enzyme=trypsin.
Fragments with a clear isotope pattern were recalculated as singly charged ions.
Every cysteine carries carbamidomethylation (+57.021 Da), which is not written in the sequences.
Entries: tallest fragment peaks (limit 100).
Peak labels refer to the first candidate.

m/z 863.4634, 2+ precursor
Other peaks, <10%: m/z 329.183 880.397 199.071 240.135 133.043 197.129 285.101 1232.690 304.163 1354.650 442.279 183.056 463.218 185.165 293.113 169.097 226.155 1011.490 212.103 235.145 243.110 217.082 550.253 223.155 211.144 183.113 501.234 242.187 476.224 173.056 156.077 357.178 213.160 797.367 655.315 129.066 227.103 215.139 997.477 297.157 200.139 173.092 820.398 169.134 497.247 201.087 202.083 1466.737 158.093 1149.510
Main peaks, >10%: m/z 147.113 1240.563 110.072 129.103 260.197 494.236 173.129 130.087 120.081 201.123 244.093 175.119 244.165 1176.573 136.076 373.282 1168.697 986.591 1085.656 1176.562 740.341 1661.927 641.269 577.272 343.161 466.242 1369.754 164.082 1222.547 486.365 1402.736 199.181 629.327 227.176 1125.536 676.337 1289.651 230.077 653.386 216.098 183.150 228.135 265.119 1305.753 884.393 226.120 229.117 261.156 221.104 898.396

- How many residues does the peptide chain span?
  Residues: 16.

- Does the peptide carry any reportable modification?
  Reportable modification: yes; oxidation on M6.

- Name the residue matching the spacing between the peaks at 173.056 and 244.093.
  A gap of 71.037 fits alanine (A), residue mass 71.037.

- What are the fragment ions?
  147.11 [y1] | 260.20 [y2] | 373.28 [y3] | 486.37 [y4] | 986.59 [y9] | 1085.66 [y10] | 1232.69 [y11] | 1369.75 [y12] | 173.06 [b2] | 244.09 [b3] | 357.18 [b4] | 494.24 [b5] | 641.27 [b6] | 740.34 [b7] | 797.37 [b8] | 1011.49 [b10] | 1125.54 [b11] | 1240.56 [b12] | 1466.74 [b14] | 129.10 [y1-H2O] | 130.09 [y1-NH3] | 242.19 [y2-H2O] | 1168.70 [y11-CH4SO] | 1305.75 [y12-CH4SO] | 476.22 [b5-H2O] | 577.27 [b6-CH4SO] | 676.34 [b7-CH4SO] | 880.40 [b9-H2O] | 497.25 [b10-H2O++] | 1176.56 [b12-CH4SO] | 1222.55 [b12-H2O] | 1289.65 [b13-CH4SO] | 1402.74 [b14-CH4SO] | 216.10 [a3] | 329.18 [a4] | 466.24 [a5] | 129.07 [internal GA] | 197.13 [internal TL-H2O] | 199.18 [internal IL-CO] | 200.14 [internal LN-CO] | 201.12 [internal DI-CO] | 202.08 [internal ND-CO] | 215.14 [internal TL] | 227.18 [internal IL] | 228.14 [internal LN] | 229.12 [internal DI] | 230.08 [internal ND] | 285.10 [internal HM(+15.99)] | 343.16 [internal LND] | 110.07 [immonium H]

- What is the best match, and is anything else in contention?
  DGALHM(+15.99)VGTLNDILIK
Probability correct: 99%

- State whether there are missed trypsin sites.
  Zero missed sites.

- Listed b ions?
  b2, b3, b4, b5, b6, b7, b8, b10, b11, b12 and b14.